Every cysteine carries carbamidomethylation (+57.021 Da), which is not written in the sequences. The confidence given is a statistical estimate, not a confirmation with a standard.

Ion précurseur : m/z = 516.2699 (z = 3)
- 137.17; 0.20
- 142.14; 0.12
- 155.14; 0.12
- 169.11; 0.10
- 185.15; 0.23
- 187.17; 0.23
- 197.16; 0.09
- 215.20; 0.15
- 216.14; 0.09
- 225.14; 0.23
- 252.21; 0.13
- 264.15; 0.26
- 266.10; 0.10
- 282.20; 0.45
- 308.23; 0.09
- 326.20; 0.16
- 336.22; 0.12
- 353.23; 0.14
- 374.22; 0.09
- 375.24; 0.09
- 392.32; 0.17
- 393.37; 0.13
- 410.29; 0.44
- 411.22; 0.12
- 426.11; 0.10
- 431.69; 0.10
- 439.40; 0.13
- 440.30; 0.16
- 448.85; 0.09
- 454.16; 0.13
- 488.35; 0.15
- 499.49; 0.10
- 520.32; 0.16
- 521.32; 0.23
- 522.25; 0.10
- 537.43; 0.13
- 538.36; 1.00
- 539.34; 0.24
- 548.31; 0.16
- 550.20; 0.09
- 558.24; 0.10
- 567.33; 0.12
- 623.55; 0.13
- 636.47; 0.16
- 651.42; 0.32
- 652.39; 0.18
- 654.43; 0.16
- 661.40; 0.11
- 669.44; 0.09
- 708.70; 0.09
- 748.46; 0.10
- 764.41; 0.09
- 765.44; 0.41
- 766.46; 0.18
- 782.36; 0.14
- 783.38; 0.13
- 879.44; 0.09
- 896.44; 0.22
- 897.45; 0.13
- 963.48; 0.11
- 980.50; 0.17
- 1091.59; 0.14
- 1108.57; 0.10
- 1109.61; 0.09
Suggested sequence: LTSHQSQNLQQPR(+10), firm, 99%
Modified residues: a heavy SILAC label on R13; Chemical formula: C57[13C]6H105N19[15N]4O22; Calculated monoisotopic mass: 1545.7887 Da; Precursor error: -0.5 ppm; Bonds covered: 11 of 12; Source protein: E3 ubiquitin-protein ligase RFWD3 (RFWD3, Q6PCD5); Residues: 403-415; Precursor neutral mass: 1545.788 Da; Order taken from the database: L1-T2
Labelled peaks:
- 137.17; 0.20 unknown
- 142.14; 0.12 unknown
- 155.14; 0.12 unknown
- 169.11; 0.10 unknown
- 185.15; 0.23 y1
- 187.17; 0.23 a2
- 197.16; 0.09 b2-18
- 215.20; 0.15 b2
- 216.14; 0.09 unknown
- 225.14; 0.23 unknown
- 252.21; 0.13 unknown
- 264.15; 0.26 y2-18
- 266.10; 0.10 unknown
- 282.20; 0.45 y2
- 308.23; 0.09 unknown
- 326.20; 0.16 y5^2
- 336.22; 0.12 unknown
- 353.23; 0.14 unknown
- 374.22; 0.09 unknown
- 375.24; 0.09 unknown
- 392.32; 0.17 unknown
- 393.37; 0.13 unknown
- 410.29; 0.44 y3
- 411.22; 0.12 y3+i
- 426.11; 0.10 unknown
- 431.69; 0.10 unknown
- 439.40; 0.13 unknown
- 440.30; 0.16 unknown
- 448.85; 0.09 b8^2
- 454.16; 0.13 unknown
- 488.35; 0.15 unknown
- 499.49; 0.10 unknown
- 520.32; 0.16 y4-18
- 521.32; 0.23 y4-17
- 522.25; 0.10 y4-17+i
- 537.43; 0.13 unknown
- 538.36; 1.00 y4
- 539.34; 0.24 y4+i
- 548.31; 0.16 unknown
- 550.20; 0.09 unknown
- 558.24; 0.10 unknown
- 567.33; 0.12 b5
- 623.55; 0.13 y10^2
- 636.47; 0.16 unknown
- 651.42; 0.32 y5
- 652.39; 0.18 y5+i
- 654.43; 0.16 b6
- 661.40; 0.11 unknown
- 669.44; 0.09 unknown
- 708.70; 0.09 unknown
- 748.46; 0.10 y6-17
- 764.41; 0.09 b7-18
- 765.44; 0.41 y6
- 766.46; 0.18 y6+i
- 782.36; 0.14 b7
- 783.38; 0.13 unknown
- 879.44; 0.09 unknown
- 896.44; 0.22 b8
- 897.45; 0.13 b8+i
- 963.48; 0.11 y8-17
- 980.50; 0.17 y8
- 1091.59; 0.14 y9-17
- 1108.57; 0.10 y9
- 1109.61; 0.09 unknown

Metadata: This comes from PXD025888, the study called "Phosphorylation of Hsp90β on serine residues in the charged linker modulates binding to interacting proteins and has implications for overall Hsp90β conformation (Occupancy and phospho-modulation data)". Species: Homo sapiens. Instrument | Orbitrap Fusion. Fragment tolerance: 0.5 m/z.